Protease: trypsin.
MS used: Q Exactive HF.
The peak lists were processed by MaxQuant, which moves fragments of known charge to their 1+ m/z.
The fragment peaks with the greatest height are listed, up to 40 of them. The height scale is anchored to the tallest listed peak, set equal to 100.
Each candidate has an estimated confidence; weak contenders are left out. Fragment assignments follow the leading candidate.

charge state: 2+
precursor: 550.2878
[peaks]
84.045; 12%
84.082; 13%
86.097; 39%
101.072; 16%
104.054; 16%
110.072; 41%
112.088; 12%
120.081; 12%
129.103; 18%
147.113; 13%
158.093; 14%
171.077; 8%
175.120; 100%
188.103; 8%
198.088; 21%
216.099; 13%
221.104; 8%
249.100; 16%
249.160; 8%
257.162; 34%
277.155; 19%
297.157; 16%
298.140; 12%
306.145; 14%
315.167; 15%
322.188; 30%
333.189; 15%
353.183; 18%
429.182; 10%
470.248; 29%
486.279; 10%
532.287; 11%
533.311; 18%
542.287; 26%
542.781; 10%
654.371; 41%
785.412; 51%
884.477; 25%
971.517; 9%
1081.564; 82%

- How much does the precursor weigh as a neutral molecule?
  Using (m/z − 1.00728) × 2, the mass is 1098.561 Da.

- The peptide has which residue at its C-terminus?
  Arginine, i.e. R.

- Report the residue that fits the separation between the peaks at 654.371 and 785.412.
  Delta = 131.041; match: methionine (M) (residue mass 131.040).

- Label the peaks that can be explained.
  y1 +R 175.120
y3 +AS 333.189
y4 +H 470.248
y6 +IA 654.371
y7 +M 785.412
y8 +V 884.477
y9 +S 971.517
b2 +QS 216.099
b3 +V 315.167
y1-NH3 158.093
b2-H2O 198.088
b3-H2O 297.157
b3-NH3 298.140
b4-NH3 429.182
a1 101.072
a2 188.103
int. IAH 322.188
immonium Q-NH3 84.045
immonium L/I 86.097
immonium M 104.054
immonium H 110.072
immonium R-NH3 112.088

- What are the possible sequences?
  QSVMIAHASR, probability 99%

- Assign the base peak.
  At m/z 175.120 the ion is y1, which denotes the last residue (R), charge 1+.

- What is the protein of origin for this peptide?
  3-oxoacyl-[acyl-carrier-protein] synthase 3 (fabH1, A0ABY3YY91), residues 153 to 162.

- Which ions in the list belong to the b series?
  b2 and b3.